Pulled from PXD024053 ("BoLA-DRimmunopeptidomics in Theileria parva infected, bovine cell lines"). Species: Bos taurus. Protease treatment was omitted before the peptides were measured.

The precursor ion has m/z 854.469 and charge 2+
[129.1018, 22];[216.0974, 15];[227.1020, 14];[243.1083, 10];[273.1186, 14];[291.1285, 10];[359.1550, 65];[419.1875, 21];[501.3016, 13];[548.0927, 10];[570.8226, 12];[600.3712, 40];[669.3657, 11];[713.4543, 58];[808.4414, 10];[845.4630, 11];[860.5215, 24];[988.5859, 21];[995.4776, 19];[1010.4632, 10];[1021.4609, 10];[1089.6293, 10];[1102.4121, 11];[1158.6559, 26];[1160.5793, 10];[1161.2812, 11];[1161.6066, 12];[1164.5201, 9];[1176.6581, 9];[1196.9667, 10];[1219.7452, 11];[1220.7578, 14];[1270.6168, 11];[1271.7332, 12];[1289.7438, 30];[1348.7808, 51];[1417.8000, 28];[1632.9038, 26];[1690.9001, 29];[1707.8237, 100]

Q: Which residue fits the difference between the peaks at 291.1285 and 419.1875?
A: The residue matching the gap of 128.0590 is glutamine (Q), residue mass 128.0586.

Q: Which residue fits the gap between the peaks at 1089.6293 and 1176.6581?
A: The two peaks differ by 87.0288; this matches serine (S), residue mass 87.0320.

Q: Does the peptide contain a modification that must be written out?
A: No, there is none to report.

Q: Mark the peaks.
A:
* 291.1285 = y3 +NTG
* 419.1875 = y4 +Q
* 995.4776 = y10
* 501.3016 = b5
* 600.3712 = b6 +V
* 713.4543 = b7 +I
* 860.5215 = b8 +F
* 988.5859 = b10 +GA
* 1089.6293 = b11 +T
* 1176.6581 = b12 +S
* 1289.7438 = b13 +L
* 1417.8000 = b14 +Q
* 1632.9038 = b16 +NT
* 273.1186 = y3-H2O
* 1158.6559 = b12-H2O
* 1271.7332 = b13-H2O
* 808.4414 = b16-NH3++
* 845.4630 = parent-H2O++
* 216.0974 = int. NT
* 243.1083 = int. QN

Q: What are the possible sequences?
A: TTGKLVIFGATSLQNTG
Estimated confidence: near certain, 99%
Close rivals: -

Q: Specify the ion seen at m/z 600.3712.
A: Peak m/z 600.3712 -> b6: the first 6 residues (TTGKLV), charge 1+.

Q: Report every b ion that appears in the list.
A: b5, b6, b7, b8, b10, b11, b12, b13, b14 and b16.

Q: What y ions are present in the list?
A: y3, y4 and y10.

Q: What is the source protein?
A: Solute carrier family 38 member 1 (SLC38A1, F1MTX9), residues 144 to 160.